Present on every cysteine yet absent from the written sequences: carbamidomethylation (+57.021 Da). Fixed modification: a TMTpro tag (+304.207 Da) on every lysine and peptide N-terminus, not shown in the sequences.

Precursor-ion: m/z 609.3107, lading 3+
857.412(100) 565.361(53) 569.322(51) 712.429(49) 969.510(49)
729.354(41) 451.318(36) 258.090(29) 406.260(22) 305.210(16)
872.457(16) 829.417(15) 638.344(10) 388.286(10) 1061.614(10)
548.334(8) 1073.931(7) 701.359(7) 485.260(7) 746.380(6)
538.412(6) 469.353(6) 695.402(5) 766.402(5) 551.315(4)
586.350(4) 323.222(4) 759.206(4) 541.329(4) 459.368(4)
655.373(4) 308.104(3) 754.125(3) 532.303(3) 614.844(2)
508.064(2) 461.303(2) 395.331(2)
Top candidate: TYCQPCFNK - 0.99
Monoisotopic mass: 1824.9148 Da; Explained intensity: 82%; Bonds covered: 8 of 8; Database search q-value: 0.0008; Organism: Homo sapiens; Neutral mass: 1824.910 Da
Annotation: y1 = 451.32, y2 = 565.36, y3 = 712.43, y4 = 872.46, y5 = 969.51, y5^2 = 485.26, b1 = 406.26, b2 = 569.32, b3 = 729.35, b4 = 857.41, y2-NH3 = 548.33, y3-NH3 = 695.40, b2-H2O = 551.32, a2 = 541.33, a3 = 701.36, a4 = 829.42, int PC = 258.09, int CF = 308.10

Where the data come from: Sample species: Homo sapiens. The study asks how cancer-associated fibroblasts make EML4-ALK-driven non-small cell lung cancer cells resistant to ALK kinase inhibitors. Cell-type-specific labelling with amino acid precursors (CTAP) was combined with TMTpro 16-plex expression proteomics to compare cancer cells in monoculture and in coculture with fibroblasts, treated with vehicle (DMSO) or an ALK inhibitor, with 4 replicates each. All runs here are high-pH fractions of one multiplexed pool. Experimental condition: run type: fraction series; extract: whole proteome (no phospho-enrichment); tmt channels: vehicle (DMSO) or ALK inhibitor (AL1), monoculture or coculture with fibroblasts, 4 replicates each; fraction: 19. Cleaved with trypsin. Acquisition was done on Q Exactive.